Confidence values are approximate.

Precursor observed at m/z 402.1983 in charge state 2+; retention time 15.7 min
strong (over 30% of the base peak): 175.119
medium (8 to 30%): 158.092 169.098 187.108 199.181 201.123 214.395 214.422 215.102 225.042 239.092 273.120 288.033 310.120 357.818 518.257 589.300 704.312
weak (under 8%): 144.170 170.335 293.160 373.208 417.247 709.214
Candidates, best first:
1. VDADLDR [95%]
Theoretical neutral mass: 802.3821 Da | Explained intensity: 57% | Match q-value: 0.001 | From protein: UPF0603 protein Rv2345 (Rv2345, P9WFJ5) | Location: 493-499 | Order taken from the database: D4-D6
Explained peaks:
- 158.092: y1-NH3
- 175.119: y1
- 187.108: a2
- 215.102: b2
- 273.120: y2-NH3
- 518.257: y4
- 589.300: y5
- 704.312: y6

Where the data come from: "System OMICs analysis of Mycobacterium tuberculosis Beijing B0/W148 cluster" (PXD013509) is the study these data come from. Taxon: Mycobacterium tuberculosis. Experimental condition: material: cells; medium: Middlebrook 7H9 with OADC; extract: whole-cell lysate, in-gel trypsin digest. The protein sample was treated with trypsin for digestion. Source instrument: Q Exactive.